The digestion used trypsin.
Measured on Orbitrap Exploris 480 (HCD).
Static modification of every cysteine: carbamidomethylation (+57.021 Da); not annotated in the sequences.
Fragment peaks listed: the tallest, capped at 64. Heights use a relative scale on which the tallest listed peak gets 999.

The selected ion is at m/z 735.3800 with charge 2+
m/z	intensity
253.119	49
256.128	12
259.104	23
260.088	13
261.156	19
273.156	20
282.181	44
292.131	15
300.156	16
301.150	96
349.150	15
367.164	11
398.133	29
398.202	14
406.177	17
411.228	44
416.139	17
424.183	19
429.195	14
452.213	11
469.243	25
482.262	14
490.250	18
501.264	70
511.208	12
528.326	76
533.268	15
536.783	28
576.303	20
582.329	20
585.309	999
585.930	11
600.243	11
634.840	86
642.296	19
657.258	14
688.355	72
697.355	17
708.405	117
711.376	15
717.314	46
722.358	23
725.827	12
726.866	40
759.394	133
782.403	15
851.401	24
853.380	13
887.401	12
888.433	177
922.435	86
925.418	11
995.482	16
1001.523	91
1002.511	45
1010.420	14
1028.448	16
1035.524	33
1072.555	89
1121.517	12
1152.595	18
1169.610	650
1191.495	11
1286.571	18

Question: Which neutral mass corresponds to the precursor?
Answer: The m/z less the proton mass (1.00728), all multiplied by 2, is 1468.745 Da.

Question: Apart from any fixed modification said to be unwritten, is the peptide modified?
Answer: Negative.

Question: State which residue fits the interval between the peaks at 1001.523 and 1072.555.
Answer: Difference 71.032, in line with alanine (A) (residue mass 71.037).

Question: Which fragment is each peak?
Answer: 528.326 -> y4, 688.355 -> y5 +C, 759.394 -> y6 +A, 888.433 -> y7 +E, 1001.523 -> y8 +L, 501.264 -> y8++, 1072.555 -> y9 +A, 536.783 -> y9++, 1169.610 -> y10 +P, 585.309 -> y10++, 634.840 -> y11++ +V, 301.150 -> b3 +SNV, 398.202 -> b4 +P, 469.243 -> b5 +A, 582.329 -> b6 +L, 711.376 -> b7 +E, 782.403 -> b8 +A, 1152.595 -> y10-NH3, 576.303 -> y10-H2O++, 452.213 -> b5-NH3, 925.418 -> b9-NH3, 273.156 -> a3, 726.866 -> p-NH3++, 282.181 -> PAL internal, 482.262 -> PALEA internal, 642.296 -> PALEAC internal

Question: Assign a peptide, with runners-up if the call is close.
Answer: SNVPALEACPQKR
Posterior probability: 0.99

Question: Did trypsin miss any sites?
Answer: 1 left uncut: after K12.

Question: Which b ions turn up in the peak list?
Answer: b3, b4, b5, b6, b7 and b8.

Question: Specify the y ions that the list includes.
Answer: y4, y5, y6, y7, y8, y9, y10 and y11.

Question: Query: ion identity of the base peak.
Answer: The ion observed at m/z 585.309 is y10++. It represents the last 10 residues (PALEACPQKR), charge 2+.